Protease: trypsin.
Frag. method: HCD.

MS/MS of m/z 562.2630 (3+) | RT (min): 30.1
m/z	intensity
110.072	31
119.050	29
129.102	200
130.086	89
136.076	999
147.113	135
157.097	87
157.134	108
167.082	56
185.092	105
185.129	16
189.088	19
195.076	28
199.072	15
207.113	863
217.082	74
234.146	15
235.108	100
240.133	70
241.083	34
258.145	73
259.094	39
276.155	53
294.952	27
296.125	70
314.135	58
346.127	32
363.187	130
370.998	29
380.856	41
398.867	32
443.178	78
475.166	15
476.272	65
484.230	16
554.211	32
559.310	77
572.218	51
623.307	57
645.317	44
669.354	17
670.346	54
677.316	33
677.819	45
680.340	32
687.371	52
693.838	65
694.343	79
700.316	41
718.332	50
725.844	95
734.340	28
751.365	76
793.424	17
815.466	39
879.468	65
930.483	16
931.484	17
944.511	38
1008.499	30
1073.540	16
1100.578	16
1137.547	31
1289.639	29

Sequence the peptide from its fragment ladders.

The precursor is at m/z 562.2630, its charge is 3+, and its neutral mass is 1683.767 Da.

y ions read from the C-terminal end; the starting point is water plus a proton (19.018):
y1 147.113: +128.095 = K
y2 276.155: +129.042 = E
y3 363.187: +87.032 = S
y4 476.272: +113.085 = L/I
y5 623.307: +147.035 = M(+15.99)
y6 751.365: +128.058 = Q
y7 879.468: +128.103 = K
y8 1008.499: +129.031 = E
y9 1137.547: +129.048 = E
Delta mass, final y ion to intact peptide (MH+): 547.23 = residues not identified by this step

Sequence with mass gaps: [547.23 Da]EEKQM[Oxidation]LSEK. I and L are not distinguished.

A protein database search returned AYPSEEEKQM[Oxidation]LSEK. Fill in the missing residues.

AYPSE weighs 547.228, for the gap of 547.23.
Whole peptide: calculated 1683.766 Da, measured 1683.767.

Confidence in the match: 0.99
Marked peaks: 129.10: y1-H2O+, 130.09: y1-NH3+, 136.08: immonium Y, 147.11: y1+, 157.10: internal-PS-CO, 167.08: internal-PS-H2O, 185.09: internal-PS, 189.09: internal-SE-CO, 199.07: internal-SE-H2O, 207.11: a2+, 217.08: internal-SE, 235.11: b2+, 241.08: internal-EE-H2O, 258.15: y2-H2O+, 259.09: internal-EE, 276.16: y2+, 296.13: internal-PSE-H2O, 314.14: internal-PSE, 346.13: internal-SEE, 363.19: y3+, 443.18: internal-PSEE, 475.17: internal-SEEE, 476.27: y4+, 484.23: y12+++, 559.31: y5-CH4SO+, 572.22: internal-PSEEE, 623.31: y5+, 645.32: y11-CH4SO++, 677.32: y11++, 677.82: y11++ 13C, 687.37: y6-CH4SO+, 693.84: y12-CH4SO++, 694.34: y12-CH4SO++ 13C, 700.32: internal-PSEEEK, 725.84: y12++, 734.34: y6-NH3+, 751.37: y6+, 815.47: y7-CH4SO+, 879.47: y7+, 944.51: y8-CH4SO+, 1008.50: y8+, 1137.55: y9+